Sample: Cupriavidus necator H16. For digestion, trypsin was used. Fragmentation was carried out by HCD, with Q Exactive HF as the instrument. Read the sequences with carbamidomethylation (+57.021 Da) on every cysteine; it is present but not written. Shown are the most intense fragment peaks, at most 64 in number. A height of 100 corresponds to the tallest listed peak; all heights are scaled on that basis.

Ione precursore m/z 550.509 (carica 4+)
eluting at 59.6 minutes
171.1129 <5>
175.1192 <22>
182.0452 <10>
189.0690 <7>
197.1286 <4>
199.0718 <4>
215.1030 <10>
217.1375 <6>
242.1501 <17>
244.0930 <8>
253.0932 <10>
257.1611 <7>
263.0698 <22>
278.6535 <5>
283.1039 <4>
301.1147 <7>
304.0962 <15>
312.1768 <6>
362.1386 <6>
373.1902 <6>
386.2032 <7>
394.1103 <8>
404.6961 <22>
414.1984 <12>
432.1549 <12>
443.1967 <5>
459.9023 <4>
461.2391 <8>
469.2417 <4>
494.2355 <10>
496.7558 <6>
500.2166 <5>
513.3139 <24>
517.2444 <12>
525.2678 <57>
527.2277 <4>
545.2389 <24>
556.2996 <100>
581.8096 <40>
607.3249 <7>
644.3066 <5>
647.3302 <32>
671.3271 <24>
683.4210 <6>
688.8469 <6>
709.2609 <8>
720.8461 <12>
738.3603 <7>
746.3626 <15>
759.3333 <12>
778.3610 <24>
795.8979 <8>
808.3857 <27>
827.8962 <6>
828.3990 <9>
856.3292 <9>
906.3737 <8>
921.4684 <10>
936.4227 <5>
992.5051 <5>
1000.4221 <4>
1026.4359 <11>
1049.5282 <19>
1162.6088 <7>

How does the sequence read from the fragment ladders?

Charge 4+ and m/z 550.509 put the neutral mass of the precursor at 2198.007 Da.

y ladder (C-terminus first), start = water + proton (19.018):
y1 175.1192: +156.1014 = R
y2 312.1768: +137.0576 = H
y4 556.2996: +244.1228 = perhaps F + P, or L/I + M (order unknown)
y5 671.3271: +115.0275 = D
y6 808.3857: +137.0586 = H
y7 921.4684: +113.0827 = L/I
y8 992.5051: +71.0367 = A
y9 1049.5282: +57.0231 = G
y10 1162.6088: +113.0806 = L/I
Subtracting the last y ion from MH+: 1036.41 = residues left unassigned

Here is the b series, read from the N-terminus and starting from a proton (1.007):
b2 189.0690: +188.0617 = perhaps G + M, or S + T (order unknown)
b3 304.0962: +115.0272 = D
b(n) 432.1549: +128.0587 = perhaps Q, or A + G (order unknown)
b(n) 545.2389: +113.0840 = L/I
b(n) 644.3066: +99.0677 = V
b(n) 759.3333: +115.0267 = D
b(n) 906.3737: +147.0404 = M(+15.99)

Joining the ladders at b 906.3737 and y 1162.6088: 131.04 = M

These singly charged ions give only part of the sequence: [188.0617]D[128.0587]LVDM[+15.9949]MLGALHD[244.1228]HR. L = Leu or Ile.

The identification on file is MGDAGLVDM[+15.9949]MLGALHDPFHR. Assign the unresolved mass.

188.0617 Da is MG, whose residues add up to 188.062.
128.0587 Da is AG, whose residues add up to 128.059.
244.1228 Da is PF, whose residues add up to 244.121.
Total: 2198.007 Da calculated, 2198.007 Da from the precursor.

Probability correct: 95%
Ions assigned:
y4+	556.2996
y9++	525.2678
y10++	581.8096
y11++	647.3302
y6+	808.3857
y13++	778.3610
b6+	545.2389
y5+	671.3271
DM[+15.9949] internal	263.0698
y1+	175.1192
y6++	404.6961
y9+	1049.5282
AGL internal	242.1501
b3+	304.0962
y13-CH4SO++	746.3626
y12++	720.8461
a6+	517.2444
b5+	432.1549
b8+	759.3333
y7+	921.4684
HD internal	253.0932
VD internal	215.1030
y14++ isotope	828.3990
y7++	461.2391
b9+	906.3737
DM[+15.9949]M internal	394.1103
y14-CH4SO++	795.8979
GDA internal	244.0930
GDAG internal	301.1147
y10+	1162.6088
b2+	189.0690
y12-CH4SO++	688.8469
VDM[+15.9949] internal	362.1386
y14++	827.8962
y2+	312.1768
MLGA internal	373.1902
y8++	496.7558
b7+	644.3066
GL internal	171.1129
y4++	278.6535
y8+	992.5051
b6-H2O+	527.2277